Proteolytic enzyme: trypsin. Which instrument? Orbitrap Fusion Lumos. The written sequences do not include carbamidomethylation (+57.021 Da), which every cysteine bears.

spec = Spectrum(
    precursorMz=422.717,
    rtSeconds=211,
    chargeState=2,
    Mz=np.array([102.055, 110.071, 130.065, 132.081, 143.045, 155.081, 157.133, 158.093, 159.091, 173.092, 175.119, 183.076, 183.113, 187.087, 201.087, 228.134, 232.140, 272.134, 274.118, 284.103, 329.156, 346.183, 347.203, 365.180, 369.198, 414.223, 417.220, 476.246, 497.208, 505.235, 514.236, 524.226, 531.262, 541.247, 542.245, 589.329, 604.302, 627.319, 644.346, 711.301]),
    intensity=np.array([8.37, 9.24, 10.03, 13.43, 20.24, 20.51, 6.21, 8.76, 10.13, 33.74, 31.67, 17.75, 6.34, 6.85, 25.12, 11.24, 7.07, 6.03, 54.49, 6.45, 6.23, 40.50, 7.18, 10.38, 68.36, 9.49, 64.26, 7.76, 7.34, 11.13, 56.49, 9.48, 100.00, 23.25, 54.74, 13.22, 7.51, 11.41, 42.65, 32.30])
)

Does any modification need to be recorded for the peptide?
No reportable modification.

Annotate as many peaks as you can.
175.119 = y1+, 346.183 = y3+, 417.220 = y4+, 531.262 = y5+, 644.346 = y6+, 201.087 = b2+, 158.093 = y1-NH3+, 272.134 = y2-NH3+, 329.156 = y3-NH3+, 514.236 = y5-NH3+, 627.319 = y6-NH3+, 183.076 = b2-H2O+, 102.055 = a1+, 173.092 = a2+, 228.134 = int(LN)

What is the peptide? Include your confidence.
1. EALNAGNR [almost certain, 99%]

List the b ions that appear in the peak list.
b2.